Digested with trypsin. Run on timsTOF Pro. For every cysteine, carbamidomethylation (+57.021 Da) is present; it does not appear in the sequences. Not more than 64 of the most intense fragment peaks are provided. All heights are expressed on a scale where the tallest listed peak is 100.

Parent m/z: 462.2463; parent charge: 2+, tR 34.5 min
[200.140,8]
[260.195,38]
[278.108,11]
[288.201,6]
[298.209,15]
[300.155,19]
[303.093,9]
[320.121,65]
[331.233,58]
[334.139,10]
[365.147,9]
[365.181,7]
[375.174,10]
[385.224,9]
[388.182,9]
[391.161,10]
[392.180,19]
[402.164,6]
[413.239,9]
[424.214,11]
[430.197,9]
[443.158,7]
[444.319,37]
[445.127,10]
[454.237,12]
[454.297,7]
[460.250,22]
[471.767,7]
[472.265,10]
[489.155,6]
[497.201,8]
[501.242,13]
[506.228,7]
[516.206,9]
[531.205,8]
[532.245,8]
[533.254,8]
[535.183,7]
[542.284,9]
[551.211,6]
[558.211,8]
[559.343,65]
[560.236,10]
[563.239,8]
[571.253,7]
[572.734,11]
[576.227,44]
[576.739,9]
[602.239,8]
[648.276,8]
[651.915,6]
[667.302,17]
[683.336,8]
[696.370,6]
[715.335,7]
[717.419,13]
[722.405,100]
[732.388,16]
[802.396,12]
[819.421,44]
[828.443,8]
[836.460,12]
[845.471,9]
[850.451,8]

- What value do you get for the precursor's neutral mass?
  The expression (m/z − 1.00728) × 2 evaluates to 922.478 Da.

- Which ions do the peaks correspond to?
  260.20 (y_2), 331.23 (y_3), 444.32 (y_4), 559.34 (y_5), 722.41 (y_6), 836.46 (y_7), 365.15 (b_3), 819.42 (y_7-NH3), 576.23 (b_5-NH3), 298.21 (int. IAI), 300.16 (int. DIA), 392.18 (int. YDI), 413.24 (int. DIAI)

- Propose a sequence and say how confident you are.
  SNYDIAIK 0.99